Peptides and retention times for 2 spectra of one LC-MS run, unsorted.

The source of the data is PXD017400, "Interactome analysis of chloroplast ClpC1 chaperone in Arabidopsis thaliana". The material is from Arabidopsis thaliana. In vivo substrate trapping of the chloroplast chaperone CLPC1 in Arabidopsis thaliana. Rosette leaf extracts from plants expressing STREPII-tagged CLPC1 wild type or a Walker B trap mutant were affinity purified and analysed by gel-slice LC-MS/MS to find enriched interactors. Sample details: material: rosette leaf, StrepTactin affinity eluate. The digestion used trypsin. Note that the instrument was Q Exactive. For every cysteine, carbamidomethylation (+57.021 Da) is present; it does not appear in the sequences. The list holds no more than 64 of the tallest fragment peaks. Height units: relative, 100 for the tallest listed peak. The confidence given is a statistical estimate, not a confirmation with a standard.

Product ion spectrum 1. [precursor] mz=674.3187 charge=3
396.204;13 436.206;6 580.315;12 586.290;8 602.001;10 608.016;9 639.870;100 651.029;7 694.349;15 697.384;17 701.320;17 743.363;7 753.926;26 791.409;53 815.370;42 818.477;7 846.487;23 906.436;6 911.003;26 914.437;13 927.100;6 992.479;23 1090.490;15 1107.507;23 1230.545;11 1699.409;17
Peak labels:
| m/z | ion |
|---|---|
| 396.20 | y6^2+ |
| 580.32 | y4 |
| 586.29 | b5 |
| 694.35 | y5 |
| 701.32 | b6 |
| 791.41 | y6 |
| 815.37 | b7 |
| 914.44 | b8 |
| 992.48 | y8 |
| 1090.49 | y9-NH3 |
| 1107.51 | y9 |
| 1230.55 | b11 |
Sequence: SRENVDNVDSNPNEIYR, 99%
RT: 20.8 min

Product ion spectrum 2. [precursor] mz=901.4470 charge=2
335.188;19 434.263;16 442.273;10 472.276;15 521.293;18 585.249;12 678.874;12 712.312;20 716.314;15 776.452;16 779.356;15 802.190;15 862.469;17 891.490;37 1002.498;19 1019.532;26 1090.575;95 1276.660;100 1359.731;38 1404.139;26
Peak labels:
| m/z | ion |
|---|---|
| 335.19 | y3 |
| 434.26 | y4 |
| 521.29 | y5 |
| 712.31 | b5 |
| 776.45 | y8 |
| 891.49 | y9 |
| 1002.50 | y10-NH3 |
| 1019.53 | y10 |
| 1090.58 | y11 |
| 1276.66 | y12 |
Sequence: SFYQWAQDAALSVTSK, 99%
RT: 42.4 min